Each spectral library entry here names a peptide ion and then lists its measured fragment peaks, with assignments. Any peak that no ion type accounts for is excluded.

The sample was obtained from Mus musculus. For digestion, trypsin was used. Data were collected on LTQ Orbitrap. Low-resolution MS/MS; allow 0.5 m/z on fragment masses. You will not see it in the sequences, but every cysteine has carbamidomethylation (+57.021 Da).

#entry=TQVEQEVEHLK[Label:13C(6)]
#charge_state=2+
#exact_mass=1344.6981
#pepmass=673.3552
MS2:
1116.46 100 y(9); 1017.46 73 y(8); 558.88 44 y(9) 2+; 532.29 27 y(4);
871.35 25 y(7)-NH3; 760.39 21 y(6); 631.35 19 y(5); 888.43 19 y(7);
1080.41 15 b(9); 999.55 11 y(8)-H2O; 329.30 10 b(3); 697.22 8 b(6)-H2O;
814.40 7 b(7); 403.22 7 y(3); 1098.50 6 y(9)-H2O; 440.26 5 b(4)-H2O
$$$$
ID confidence: secure